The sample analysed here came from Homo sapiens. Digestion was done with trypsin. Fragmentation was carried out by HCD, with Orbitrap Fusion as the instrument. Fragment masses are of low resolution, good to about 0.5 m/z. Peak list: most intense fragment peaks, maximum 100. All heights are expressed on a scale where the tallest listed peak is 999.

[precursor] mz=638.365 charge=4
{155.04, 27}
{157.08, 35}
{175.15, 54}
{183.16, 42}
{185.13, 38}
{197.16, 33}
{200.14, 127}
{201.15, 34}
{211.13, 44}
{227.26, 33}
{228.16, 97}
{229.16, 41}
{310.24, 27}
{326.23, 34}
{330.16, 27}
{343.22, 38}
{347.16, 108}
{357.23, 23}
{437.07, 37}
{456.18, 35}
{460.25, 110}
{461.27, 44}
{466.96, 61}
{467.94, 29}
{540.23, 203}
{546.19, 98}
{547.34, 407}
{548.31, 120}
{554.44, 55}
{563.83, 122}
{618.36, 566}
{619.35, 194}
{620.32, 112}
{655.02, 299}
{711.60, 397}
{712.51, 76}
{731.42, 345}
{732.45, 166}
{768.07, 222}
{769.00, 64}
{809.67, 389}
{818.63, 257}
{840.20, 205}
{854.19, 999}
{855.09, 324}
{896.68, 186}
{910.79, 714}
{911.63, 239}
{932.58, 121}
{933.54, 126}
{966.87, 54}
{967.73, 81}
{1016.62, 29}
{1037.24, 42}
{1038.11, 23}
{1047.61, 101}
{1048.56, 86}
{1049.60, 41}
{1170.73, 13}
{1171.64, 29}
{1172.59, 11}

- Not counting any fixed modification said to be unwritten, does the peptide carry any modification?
  Negative.

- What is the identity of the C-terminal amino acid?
  Arginine, i.e. R.

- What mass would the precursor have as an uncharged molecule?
  It comes to 2549.431 Da, via (m/z − 1.00728) × 4.

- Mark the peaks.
  175.15 → y1 +R
347.16 → y3 +TA
460.25 → y4 +L
547.34 → y5 +S
618.36 → y6 +A
731.42 → y7 +L
1016.62 → y10 +TAI
343.22 → b3 +REG
456.18 → b4 +L
655.02 → b11++
711.60 → b12++ +I
768.07 → b13++ +L
818.63 → b14++ +T
546.19 → b14+++
854.19 → b15++ +A
910.79 → b16++ +I
157.08 → y1-H2O
228.16 → y2-H2O
330.16 → y3-NH3
1047.61 → b9-H2O
809.67 → b14-H2O++
1037.24 → b19-H2O++
461.27 → y4 M+1
548.31 → y5 M+1
619.35 → y6 M+1
732.45 → y7 M+1

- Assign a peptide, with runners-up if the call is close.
  REGLPVEQRNEILTAILASLTAR (very strong)

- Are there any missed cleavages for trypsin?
  The peptide has 2, after R1 and R9.

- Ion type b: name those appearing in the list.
  b3, b4, b11, b12, b13, b14, b15 and b16.